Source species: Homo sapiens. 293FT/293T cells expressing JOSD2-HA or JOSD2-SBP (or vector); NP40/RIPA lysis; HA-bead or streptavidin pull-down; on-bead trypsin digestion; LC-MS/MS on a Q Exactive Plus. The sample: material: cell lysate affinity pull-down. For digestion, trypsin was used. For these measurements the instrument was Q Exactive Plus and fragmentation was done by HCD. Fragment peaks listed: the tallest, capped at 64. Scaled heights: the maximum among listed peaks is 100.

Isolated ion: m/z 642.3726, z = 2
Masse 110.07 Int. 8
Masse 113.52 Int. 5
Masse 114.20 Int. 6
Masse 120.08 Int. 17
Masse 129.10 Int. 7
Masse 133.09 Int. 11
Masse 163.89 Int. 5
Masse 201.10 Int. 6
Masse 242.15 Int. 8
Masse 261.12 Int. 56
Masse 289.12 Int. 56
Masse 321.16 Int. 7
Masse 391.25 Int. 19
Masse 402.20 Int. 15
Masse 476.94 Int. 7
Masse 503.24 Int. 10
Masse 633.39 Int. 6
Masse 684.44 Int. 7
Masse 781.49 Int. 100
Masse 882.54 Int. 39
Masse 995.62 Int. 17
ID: (+26)-DFLTPPLLSVR
Estimated confidence: doubtful
Peak identities:
120.08,imm F
261.12,a2
289.12,b2
391.25,y7^2
402.20,b3
503.24,b4
684.44,y6
781.49,y7
882.54,y8
995.62,y9